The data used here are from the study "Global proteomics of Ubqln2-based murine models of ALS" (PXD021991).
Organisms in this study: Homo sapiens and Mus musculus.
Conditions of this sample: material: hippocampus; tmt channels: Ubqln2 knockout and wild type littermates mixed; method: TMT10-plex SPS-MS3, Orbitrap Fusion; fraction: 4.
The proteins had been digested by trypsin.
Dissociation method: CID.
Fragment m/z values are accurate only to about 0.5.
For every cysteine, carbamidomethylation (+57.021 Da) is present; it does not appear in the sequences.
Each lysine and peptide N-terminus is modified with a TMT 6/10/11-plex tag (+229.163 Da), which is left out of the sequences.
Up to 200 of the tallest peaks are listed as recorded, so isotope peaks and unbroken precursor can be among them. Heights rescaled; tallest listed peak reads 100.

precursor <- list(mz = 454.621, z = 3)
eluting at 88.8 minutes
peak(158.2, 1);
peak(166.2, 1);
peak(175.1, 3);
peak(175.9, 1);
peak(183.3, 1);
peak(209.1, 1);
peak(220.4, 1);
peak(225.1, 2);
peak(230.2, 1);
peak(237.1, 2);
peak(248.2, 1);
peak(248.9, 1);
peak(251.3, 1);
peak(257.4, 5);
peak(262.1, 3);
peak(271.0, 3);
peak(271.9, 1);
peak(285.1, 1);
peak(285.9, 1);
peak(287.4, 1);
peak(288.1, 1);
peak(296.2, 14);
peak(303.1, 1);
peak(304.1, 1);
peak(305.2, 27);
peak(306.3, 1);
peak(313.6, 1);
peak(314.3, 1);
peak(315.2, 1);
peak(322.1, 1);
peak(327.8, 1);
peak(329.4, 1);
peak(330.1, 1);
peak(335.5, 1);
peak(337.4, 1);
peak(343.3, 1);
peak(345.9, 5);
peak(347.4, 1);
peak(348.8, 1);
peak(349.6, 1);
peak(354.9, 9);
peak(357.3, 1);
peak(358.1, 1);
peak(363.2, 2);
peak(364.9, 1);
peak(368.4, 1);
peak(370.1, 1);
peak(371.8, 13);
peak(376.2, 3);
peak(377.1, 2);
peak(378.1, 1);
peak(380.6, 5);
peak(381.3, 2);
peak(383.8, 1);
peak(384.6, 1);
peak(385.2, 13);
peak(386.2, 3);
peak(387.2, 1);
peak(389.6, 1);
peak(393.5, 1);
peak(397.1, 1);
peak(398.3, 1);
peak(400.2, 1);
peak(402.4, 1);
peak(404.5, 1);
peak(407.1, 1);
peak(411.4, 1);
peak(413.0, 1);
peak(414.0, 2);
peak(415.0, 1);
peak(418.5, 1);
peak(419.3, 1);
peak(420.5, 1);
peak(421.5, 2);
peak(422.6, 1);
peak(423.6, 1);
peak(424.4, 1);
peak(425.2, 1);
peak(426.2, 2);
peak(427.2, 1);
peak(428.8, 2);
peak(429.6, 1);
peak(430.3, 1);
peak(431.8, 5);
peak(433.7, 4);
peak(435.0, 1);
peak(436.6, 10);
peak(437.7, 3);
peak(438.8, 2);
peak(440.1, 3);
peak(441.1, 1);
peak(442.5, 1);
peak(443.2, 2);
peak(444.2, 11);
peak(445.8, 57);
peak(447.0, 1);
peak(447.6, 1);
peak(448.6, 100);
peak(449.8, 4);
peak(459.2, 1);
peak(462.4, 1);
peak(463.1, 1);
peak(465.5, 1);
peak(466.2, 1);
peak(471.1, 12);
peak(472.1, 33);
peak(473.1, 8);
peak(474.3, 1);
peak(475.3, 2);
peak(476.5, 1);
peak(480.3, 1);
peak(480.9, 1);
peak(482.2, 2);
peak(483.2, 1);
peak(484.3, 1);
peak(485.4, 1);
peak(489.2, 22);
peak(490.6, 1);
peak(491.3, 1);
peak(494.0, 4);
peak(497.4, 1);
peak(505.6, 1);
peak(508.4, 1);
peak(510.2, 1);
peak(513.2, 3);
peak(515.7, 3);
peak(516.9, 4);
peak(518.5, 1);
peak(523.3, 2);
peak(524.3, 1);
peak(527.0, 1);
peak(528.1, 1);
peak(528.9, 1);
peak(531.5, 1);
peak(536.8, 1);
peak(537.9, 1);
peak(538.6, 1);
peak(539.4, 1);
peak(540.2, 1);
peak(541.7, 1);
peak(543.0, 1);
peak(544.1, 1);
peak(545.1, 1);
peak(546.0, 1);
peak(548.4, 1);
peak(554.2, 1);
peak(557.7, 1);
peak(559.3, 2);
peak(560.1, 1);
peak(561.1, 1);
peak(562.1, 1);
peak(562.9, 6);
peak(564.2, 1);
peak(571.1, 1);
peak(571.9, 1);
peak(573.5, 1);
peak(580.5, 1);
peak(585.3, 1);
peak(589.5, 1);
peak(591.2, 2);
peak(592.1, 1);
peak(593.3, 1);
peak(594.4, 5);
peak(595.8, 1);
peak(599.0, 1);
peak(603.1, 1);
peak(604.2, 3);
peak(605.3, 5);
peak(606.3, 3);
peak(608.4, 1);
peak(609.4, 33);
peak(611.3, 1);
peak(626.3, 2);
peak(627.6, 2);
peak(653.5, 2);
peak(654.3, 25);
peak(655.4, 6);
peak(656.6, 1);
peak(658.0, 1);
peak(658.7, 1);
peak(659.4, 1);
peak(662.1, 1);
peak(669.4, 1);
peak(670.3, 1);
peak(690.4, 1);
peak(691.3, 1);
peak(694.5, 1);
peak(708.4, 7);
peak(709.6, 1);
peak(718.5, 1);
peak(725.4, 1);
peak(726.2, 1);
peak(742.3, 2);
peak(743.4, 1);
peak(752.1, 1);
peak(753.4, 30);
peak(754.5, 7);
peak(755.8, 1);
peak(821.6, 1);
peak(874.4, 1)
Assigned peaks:
175.1 y1
385.2 y3
472.1 y4
609.4 y5
305.2 y5++
708.4 y6
354.9 y6++
444.2 b2
654.3 b4
753.4 b5
445.8 b6++
489.2 b7++
594.4 b9++
591.2 y5-H2O
296.2 y5-H2O++
426.2 b2-H2O
436.6 b6-H2O++
513.2 a3
448.6 parent-H2O+++
386.2 y3 isotope
427.2 b2-H2O isotope
473.1 y4 isotope
592.1 y5-H2O isotope
655.4 b4 isotope
709.6 y6 isotope
754.5 b5 isotope
What it could be:
#1 LTPIVHSPLR (prob. 0.99)
Calculated monoisotopic mass: 1360.8394 Da | Explained intensity: 67% | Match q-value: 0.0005 | Neutral mass: 1360.841 Da | Order not shown by the fragments: L1-T2, P3-I4, P8-L9